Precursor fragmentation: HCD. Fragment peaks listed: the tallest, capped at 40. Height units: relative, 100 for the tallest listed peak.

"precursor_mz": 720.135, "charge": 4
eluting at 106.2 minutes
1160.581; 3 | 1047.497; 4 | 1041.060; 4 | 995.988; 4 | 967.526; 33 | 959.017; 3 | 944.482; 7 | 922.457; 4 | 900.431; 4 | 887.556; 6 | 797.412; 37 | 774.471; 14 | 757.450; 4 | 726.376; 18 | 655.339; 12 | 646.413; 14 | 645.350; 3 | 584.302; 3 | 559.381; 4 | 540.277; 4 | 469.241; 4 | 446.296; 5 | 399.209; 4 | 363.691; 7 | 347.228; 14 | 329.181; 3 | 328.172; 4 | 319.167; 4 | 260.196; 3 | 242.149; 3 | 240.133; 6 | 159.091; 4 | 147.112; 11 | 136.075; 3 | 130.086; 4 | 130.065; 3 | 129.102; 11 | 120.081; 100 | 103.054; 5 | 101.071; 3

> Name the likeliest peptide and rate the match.
KEPAASAAAFPSQRTSWGFLQSLVSIK
Assignment confidence: very high

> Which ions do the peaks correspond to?
imm(F) (120.081), b9 (797.412), y17²⁺ (967.526), b8 (726.376), y7 (774.471), y6 (646.413), y3 (347.228), b7 (655.339), y1-H2O (129.102), y1 (147.112), b10 (944.482), b8²⁺ (363.691), y8 (887.556), b2-H2O (240.133), y4 (446.296), y1-NH3 (130.086), b7-H2O²⁺ (319.167), internal-PAASAA (469.241), y7-NH3 (757.450), imm(W) (159.091), b19²⁺ (995.988), y18²⁺ (1041.060), b9²⁺ (399.209), b18²⁺ (922.457), y5 (559.381), b7²⁺ (328.172), internal-LQ (242.149), internal-LQS (329.181), imm(Q) (101.071), y2 (260.196), y17³⁺ (645.350), y17-NH3²⁺ (959.017), b6 (584.302)

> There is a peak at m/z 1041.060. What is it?
Peak m/z 1041.060 -> y18²⁺: the last 18 residues (FPSQRTSWGFLQSLVSIK), charge 2+.

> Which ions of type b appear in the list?
b6, b7, b8, b9, b10, b18 and b19.

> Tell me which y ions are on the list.
y1, y2, y3, y4, y5, y6, y7, y8, y17 and y18.